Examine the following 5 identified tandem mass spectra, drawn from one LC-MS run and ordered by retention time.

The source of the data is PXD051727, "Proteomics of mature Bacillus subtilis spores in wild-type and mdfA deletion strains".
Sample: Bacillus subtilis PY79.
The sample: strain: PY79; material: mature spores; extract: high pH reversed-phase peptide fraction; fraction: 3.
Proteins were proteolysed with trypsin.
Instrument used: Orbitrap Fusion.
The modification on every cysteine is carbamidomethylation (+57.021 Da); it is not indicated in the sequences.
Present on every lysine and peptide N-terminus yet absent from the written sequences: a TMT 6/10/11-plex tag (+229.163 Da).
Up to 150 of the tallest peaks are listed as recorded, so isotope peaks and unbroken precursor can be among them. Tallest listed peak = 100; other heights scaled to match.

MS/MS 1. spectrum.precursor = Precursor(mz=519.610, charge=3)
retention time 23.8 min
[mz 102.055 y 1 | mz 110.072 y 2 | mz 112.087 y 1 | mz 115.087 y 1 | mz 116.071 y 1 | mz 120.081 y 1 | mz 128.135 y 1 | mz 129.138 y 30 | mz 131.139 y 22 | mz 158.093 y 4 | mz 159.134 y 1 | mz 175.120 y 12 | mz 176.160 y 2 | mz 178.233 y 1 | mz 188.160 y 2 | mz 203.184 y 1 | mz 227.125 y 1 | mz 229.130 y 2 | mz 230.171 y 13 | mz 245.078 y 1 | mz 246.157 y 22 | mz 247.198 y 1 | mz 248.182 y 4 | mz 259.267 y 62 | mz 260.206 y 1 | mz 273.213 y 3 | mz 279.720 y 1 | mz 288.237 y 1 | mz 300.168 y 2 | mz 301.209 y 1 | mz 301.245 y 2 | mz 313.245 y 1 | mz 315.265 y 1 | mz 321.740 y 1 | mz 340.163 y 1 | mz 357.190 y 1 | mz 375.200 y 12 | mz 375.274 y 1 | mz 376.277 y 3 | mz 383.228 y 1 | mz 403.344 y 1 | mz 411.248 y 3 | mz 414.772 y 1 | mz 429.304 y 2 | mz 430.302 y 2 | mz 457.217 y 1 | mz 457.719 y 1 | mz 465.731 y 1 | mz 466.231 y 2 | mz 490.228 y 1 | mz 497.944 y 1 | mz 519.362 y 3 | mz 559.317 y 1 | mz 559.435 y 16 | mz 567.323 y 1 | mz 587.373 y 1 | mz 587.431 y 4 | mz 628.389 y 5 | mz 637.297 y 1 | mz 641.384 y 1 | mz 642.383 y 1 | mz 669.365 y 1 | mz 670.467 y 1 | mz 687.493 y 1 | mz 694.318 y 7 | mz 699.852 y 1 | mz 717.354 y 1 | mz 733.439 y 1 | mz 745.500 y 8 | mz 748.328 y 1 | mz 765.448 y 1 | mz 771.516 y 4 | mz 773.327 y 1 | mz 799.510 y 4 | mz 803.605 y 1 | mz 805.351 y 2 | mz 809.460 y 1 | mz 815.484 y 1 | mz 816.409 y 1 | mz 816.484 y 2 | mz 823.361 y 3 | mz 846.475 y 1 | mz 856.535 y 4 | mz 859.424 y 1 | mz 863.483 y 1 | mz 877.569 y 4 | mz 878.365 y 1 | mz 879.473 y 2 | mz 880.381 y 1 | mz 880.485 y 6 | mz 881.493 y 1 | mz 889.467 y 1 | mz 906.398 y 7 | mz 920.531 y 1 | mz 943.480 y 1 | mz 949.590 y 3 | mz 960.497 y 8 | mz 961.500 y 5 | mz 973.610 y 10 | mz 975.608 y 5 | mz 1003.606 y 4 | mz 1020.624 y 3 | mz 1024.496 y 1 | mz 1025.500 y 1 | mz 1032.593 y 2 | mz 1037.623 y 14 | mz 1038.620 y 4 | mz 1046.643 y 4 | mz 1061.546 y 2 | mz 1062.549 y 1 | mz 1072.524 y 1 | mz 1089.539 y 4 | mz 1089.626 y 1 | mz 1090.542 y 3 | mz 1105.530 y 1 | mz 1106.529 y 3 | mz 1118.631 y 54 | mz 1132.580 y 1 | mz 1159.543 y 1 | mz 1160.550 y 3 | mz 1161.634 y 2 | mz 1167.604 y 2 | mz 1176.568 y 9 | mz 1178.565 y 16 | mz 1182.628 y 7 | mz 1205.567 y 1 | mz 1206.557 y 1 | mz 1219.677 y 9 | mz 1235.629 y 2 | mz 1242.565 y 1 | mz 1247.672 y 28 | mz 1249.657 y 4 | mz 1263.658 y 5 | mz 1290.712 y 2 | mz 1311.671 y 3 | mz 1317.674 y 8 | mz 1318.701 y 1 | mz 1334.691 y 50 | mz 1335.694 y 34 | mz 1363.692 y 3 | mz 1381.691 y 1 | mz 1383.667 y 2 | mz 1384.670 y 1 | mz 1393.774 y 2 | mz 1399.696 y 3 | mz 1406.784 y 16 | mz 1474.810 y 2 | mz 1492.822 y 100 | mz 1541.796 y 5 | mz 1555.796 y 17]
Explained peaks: y1 +R (175.120), y2 +A (246.157), y3 +E (375.200), y4 +D (490.228), y5 +F (637.297), y6 +G (694.318), y7 +E (823.361), b1 +K (587.431), b4 +M(ox)EG (920.531), b6 +FD (1182.628), b7 +E (1311.671), y1-NH3 (158.093), y2-NH3 (229.130), y3-H2O (357.190), y7-H2O (805.351), y8-CH4SO (906.398), b2-CH4SO (670.467), b3-CH4SO (799.510), b4-CH4SO (856.535), b5-CH4SO (1003.606), b6-CH4SO (1118.631), b7-CH4SO (1247.672), b8-CH4SO (1318.701), a1 (559.435), imm E (102.055), imm R-NH3 (112.087), imm F (120.081), intact tag (230.171), tag reporter (128.135), tag reporter (129.138), tag reporter (131.139)
Putative IDs:
- KM(ox)EGFDEAR, highly likely
Theoretical neutral mass: 1555.8070 Da | Intensity explained: 33% | Bonds covered: 8 of 8 | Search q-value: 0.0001 | From protein: Ribosomal silencing factor RsfS (rsfS, P54457)

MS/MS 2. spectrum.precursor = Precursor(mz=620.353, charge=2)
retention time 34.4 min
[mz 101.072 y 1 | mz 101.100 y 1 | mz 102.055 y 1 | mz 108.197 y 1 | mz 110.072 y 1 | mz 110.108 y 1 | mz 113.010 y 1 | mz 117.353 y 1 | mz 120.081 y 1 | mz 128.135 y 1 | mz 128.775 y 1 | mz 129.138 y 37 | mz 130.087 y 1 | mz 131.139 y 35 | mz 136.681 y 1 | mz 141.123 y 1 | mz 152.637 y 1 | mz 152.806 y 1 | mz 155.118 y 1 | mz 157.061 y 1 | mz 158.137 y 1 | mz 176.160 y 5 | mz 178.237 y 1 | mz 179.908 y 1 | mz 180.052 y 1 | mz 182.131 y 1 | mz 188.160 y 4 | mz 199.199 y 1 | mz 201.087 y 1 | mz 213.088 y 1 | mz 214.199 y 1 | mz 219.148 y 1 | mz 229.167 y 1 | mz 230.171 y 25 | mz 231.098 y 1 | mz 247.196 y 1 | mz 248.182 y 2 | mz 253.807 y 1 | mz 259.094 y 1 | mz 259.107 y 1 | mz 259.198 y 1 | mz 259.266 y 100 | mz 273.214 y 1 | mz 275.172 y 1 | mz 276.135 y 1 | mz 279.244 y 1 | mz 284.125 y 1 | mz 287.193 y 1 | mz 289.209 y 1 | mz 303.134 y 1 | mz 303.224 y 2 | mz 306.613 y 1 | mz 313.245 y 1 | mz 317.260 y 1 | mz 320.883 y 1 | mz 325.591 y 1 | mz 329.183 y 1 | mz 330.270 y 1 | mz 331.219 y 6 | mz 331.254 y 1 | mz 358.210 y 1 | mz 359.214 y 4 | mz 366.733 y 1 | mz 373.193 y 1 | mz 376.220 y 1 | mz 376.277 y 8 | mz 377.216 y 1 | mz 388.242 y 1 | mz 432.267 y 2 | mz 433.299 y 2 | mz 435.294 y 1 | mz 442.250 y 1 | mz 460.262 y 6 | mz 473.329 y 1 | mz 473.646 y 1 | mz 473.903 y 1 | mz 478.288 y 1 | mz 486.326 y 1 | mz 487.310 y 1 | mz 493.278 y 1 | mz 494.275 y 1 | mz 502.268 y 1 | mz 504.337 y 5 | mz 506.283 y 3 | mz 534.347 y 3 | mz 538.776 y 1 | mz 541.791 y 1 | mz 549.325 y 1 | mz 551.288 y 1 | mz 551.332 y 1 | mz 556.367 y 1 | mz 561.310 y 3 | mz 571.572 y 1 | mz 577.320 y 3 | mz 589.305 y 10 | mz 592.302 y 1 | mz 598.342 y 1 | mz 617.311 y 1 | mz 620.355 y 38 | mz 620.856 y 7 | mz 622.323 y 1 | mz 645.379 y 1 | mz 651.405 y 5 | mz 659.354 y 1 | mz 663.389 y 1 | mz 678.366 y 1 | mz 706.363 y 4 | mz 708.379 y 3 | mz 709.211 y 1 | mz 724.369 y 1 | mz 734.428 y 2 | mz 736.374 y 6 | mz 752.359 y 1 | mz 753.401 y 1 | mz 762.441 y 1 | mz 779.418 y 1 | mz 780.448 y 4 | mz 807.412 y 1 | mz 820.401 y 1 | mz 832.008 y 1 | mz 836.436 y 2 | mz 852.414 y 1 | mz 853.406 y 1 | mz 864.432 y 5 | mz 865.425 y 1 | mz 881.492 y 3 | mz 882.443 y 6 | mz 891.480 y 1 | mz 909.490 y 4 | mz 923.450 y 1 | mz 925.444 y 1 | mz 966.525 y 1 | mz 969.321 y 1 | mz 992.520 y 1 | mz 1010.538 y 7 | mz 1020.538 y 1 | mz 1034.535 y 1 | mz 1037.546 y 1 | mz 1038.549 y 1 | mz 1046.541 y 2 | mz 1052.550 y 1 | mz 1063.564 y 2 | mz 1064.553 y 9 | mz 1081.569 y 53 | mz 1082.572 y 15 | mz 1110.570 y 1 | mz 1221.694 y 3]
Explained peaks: y1 +K (376.277), y2 +G (433.299), y3 +T (534.347), y4 +E (663.389), y5 +A (734.428), y6 +F (881.492), b1 +E (359.214), b2 +F (506.283), b3 +A (577.320), b4 +E (706.363), b5 +T (807.412), b6 +G (864.432), y4-H2O (645.379), a1 (331.219), a2 (478.288), a3 (549.325), a4 (678.366), a5 (779.418), a6 (836.436), precursor++ (620.355), imm E (102.055), imm F (120.081), intact tag (230.171), tag reporter (128.135), tag reporter (129.138), tag reporter (131.139), precursor++ 13C (620.856)
Putative IDs:
- EFAETGK, highly likely
Theoretical neutral mass: 1238.6912 Da | Intensity explained: 39% | Bonds covered: 6 of 6 | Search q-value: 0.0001 | From protein: Arsenate reductase (arsC, P45947)

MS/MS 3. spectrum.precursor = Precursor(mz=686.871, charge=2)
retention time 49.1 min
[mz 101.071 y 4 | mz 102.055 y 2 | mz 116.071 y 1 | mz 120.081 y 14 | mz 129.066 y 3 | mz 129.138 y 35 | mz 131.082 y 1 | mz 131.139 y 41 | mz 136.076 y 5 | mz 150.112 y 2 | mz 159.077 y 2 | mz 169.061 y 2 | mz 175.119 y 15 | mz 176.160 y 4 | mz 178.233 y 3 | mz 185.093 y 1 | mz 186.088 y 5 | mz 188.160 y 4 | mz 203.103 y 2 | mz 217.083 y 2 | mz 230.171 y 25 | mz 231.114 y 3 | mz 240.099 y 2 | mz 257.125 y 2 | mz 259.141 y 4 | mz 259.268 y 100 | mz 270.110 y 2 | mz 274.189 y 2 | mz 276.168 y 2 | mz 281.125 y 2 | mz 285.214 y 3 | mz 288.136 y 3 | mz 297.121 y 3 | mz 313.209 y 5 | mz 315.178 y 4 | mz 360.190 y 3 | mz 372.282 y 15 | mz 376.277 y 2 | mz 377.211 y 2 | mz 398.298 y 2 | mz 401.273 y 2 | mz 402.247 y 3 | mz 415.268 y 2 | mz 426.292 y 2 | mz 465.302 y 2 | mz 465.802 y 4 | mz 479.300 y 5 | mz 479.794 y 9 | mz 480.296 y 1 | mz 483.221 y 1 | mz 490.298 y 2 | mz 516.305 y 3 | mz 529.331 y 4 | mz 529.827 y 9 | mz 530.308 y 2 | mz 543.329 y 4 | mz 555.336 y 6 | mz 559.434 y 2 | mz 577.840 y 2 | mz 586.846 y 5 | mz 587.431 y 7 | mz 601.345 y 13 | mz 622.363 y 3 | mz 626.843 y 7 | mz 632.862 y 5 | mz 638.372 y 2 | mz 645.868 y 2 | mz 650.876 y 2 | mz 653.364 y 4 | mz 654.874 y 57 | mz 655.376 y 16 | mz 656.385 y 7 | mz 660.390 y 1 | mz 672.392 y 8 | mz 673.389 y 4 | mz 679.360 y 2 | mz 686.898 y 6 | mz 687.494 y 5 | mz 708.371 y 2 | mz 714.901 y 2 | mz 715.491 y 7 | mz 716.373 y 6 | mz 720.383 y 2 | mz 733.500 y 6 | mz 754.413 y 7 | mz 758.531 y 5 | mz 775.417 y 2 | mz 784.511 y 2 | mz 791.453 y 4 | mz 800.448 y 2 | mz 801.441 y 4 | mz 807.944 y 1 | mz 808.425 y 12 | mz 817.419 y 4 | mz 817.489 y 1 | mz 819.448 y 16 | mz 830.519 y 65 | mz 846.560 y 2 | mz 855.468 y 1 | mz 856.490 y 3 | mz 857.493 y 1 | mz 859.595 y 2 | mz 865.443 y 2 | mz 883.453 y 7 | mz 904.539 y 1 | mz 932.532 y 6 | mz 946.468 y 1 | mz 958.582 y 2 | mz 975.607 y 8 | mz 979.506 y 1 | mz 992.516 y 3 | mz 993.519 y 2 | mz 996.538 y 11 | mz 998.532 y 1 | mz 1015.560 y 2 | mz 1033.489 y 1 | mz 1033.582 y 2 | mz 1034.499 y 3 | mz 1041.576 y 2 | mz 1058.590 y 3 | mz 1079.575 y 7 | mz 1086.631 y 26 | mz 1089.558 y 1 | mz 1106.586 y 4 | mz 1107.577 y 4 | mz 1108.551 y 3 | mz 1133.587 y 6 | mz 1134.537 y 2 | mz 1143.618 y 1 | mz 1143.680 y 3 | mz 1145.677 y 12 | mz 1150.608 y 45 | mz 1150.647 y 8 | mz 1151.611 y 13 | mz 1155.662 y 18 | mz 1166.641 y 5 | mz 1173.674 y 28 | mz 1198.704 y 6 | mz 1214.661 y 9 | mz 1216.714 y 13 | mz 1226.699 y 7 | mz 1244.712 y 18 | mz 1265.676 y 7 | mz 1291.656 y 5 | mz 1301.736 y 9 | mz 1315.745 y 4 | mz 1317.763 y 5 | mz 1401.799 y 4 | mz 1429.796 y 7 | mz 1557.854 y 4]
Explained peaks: y1 +R (175.119), y2 +T (276.168), y5 +YIT (653.364), y6 +T (754.413), b1 +M(ox) (377.211), b4 +IET (720.383), b5 +Y (883.453), b6 +I (996.538), y2-NH3 (259.141), y3-NH3 (360.190), y8-NH3 (979.506), b2-CH4SO (426.292), b3-CH4SO (555.336), b4-CH4SO (656.385), b5-CH4SO (819.448), b5-H2O (865.443), b6-CH4SO (932.532), b7-CH4SO (1033.582), b7-H2O (1079.575), precursor-CH4SO++ (654.874), imm E (102.055), imm Y (136.076), intact tag (230.171), tag reporter (129.138), tag reporter (131.139), precursor-CH4SO++ 13C (655.376)
Putative IDs:
- M(ox)IETYITTR, highly likely
Theoretical neutral mass: 1371.7271 Da | Intensity explained: 27% | Bonds covered: 7 of 8 | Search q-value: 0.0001 | From protein: Probable GTP-binding protein EngB (engB, P38424)
Apparently also in the isolation window: KQNQQSAGQQGQFGTEFASETDAQQVR/5 at m/z 686.14, with y2 (274.189), y3 (402.247), y4 (530.308), y5 (601.345), b2 (715.491), y6 (716.373), y7 (817.419), y8 (946.468), y9 (1033.489)

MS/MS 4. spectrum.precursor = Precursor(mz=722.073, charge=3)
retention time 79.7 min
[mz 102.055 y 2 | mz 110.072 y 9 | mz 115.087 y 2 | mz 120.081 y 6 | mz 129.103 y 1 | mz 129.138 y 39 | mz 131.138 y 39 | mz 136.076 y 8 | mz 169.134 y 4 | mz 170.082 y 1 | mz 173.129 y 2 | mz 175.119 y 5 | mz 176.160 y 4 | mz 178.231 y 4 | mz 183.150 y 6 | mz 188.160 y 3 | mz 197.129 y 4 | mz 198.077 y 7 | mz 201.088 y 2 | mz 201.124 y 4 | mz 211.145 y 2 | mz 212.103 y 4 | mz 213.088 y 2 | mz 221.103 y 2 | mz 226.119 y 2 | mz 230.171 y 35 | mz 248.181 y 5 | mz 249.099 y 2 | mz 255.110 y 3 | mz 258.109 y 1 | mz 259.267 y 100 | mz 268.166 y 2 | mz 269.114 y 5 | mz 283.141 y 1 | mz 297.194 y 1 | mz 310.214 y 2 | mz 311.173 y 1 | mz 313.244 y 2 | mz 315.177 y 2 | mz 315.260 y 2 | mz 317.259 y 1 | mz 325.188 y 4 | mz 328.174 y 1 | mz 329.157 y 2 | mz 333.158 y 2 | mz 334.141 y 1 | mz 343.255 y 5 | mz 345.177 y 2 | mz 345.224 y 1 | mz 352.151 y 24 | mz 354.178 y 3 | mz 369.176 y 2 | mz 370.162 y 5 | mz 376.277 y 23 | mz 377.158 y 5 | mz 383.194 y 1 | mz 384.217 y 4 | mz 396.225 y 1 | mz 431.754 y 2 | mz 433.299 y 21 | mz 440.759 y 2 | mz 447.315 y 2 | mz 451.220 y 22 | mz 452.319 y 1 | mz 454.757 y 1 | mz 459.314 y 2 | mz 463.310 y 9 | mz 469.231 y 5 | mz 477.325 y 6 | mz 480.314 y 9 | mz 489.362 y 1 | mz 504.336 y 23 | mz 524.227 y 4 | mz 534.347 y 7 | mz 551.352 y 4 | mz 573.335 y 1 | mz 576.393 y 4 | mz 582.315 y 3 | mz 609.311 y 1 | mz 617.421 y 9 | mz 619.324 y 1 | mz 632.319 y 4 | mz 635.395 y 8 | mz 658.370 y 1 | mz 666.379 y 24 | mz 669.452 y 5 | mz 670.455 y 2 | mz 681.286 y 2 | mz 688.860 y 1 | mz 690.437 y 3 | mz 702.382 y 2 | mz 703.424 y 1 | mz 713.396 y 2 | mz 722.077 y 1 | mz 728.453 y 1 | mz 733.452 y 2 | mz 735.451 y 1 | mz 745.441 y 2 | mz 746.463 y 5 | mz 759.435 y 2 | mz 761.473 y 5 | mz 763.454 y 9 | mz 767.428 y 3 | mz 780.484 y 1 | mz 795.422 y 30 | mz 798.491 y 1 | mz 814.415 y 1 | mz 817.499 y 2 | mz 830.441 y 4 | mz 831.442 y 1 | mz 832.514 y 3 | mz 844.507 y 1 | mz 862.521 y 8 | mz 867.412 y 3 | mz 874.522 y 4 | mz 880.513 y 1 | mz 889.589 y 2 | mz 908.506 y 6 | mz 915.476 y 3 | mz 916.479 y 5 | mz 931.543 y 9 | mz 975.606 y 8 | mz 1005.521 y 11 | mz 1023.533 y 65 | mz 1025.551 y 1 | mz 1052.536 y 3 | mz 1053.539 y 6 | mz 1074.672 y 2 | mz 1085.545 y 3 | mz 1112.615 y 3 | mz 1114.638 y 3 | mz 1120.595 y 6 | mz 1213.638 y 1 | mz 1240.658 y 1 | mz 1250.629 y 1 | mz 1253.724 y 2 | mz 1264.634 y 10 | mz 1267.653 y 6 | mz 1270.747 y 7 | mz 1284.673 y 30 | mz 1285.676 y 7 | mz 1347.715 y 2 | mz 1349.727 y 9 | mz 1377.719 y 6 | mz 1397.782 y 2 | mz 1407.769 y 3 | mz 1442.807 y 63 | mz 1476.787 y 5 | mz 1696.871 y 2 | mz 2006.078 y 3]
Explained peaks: y1 +K (376.277), y2 +G (433.299), y3 +A (504.336), y4 +L (617.421), y5 +E (746.463), y6 +A (817.499), y7 +G (874.522), y8 +G (931.543), b1 +I (343.255), b2 +H (480.314), b3 +A (551.352), b4 +D (666.379), b5 +E (795.422), b6 +I (908.506), b6++ (454.757), b7 +D (1023.533), b8 +P (1120.595), b11 +LGG (1347.715), y5-H2O (728.453), b7-H2O (1005.521), a1 (315.260), a2 (452.319), a5 (767.428), a6 (880.513), precursor+++ (722.077), GAE internal (258.109), PLG internal (268.166), PLGG internal (325.188), DPLG internal (383.194), PLGGA internal (396.225), imm E (102.055), imm H (110.072), intact tag (230.171), tag reporter (129.138), tag reporter (131.138)
Putative IDs:
- IHADEIDPLGGAELAGK, almost certain
Theoretical neutral mass: 2163.1941 Da | Intensity explained: 40% | Bonds covered: 16 of 16 | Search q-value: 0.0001 | From protein: Imidazolonepropionase (hutI, P42084)
Apparently also in the isolation window: NLQNTDHPNIVYGVGTVQEEVGLR/4 at m/z 721.13, with y1 (175.119), y3 (345.224), y5 (573.335), y6 (702.382), y7 (830.441), b6 (915.476), b7 (1052.536)

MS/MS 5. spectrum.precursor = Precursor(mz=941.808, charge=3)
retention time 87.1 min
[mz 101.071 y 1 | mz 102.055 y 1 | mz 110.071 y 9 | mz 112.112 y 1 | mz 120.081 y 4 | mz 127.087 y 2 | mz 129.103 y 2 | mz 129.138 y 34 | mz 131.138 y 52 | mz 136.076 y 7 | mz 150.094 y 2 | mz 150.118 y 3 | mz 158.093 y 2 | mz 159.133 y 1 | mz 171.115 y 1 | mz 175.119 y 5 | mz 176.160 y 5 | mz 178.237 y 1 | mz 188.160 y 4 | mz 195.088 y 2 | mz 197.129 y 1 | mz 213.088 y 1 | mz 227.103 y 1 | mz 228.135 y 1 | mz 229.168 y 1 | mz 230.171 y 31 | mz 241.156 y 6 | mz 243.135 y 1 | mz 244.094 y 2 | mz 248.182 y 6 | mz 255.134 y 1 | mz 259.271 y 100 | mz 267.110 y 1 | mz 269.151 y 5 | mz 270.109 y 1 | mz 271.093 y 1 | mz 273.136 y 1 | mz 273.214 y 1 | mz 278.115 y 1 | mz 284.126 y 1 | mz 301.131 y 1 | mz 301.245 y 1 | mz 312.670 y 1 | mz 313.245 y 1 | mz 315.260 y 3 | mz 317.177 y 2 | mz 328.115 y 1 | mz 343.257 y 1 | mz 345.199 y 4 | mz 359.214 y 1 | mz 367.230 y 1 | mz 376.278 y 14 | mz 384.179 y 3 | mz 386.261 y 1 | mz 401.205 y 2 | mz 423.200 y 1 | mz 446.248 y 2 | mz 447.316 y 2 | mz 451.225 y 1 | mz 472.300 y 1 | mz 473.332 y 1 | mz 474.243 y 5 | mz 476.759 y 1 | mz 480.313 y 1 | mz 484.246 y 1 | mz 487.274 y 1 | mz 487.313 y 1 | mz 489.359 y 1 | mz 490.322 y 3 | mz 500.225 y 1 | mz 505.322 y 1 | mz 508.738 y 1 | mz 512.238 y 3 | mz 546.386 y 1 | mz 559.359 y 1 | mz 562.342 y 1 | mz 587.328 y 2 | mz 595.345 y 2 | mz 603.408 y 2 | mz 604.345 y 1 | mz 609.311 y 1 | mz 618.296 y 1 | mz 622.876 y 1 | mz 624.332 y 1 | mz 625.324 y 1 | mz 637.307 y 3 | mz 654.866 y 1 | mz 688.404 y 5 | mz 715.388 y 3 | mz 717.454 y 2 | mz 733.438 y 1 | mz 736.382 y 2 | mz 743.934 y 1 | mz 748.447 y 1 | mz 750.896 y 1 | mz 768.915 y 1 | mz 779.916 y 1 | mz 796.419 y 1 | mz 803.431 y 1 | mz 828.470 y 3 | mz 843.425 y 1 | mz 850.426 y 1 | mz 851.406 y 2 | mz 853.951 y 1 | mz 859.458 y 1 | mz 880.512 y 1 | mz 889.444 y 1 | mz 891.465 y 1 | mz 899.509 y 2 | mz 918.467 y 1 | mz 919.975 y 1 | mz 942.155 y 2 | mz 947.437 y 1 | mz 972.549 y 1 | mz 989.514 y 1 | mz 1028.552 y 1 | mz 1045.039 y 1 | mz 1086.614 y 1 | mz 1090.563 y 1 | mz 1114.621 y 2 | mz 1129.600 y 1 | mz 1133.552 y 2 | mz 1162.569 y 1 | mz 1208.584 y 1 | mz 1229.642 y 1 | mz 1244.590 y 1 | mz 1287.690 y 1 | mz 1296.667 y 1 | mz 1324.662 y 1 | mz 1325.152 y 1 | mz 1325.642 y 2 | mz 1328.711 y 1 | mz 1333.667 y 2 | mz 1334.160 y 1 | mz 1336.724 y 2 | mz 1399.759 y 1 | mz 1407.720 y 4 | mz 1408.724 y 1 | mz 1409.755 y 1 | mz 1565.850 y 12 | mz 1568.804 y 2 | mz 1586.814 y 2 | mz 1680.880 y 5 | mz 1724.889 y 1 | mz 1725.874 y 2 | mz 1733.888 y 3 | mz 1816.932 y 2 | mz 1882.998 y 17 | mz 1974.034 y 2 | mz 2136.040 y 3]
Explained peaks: y1 +R (175.119), y5 (559.359), y6 +E (688.404), y7 +D (803.431), y8 +W (989.514), y9 +T (1090.563), y11 +SF (1324.662), y14 +KEY (1974.034), b1 +D (345.199), b2 +E (474.243), b3 +Y (637.307), b4 +V (736.382), b5 +N (850.426), b6++ +K (604.345), b7 +E (1336.724), b9 +YS (1586.814), b10 +F (1733.888), b13 +TWD (2136.040), y1-NH3 (158.093), b9-H2O (1568.804), b11-H2O (1816.932), a2 (446.248), a3 (609.311), imm E (102.055), imm F (120.081), imm Y (136.076), intact tag (230.171), tag reporter (129.138), tag reporter (131.138)
Putative IDs:
- DEYVNKEYSFTWDETLVAR, highly likely
Theoretical neutral mass: 2822.4169 Da | Intensity explained: 35% | Bonds covered: 15 of 18 | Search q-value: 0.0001 | From protein: Surfactin synthase subunit 2 (srfAB, Q04747)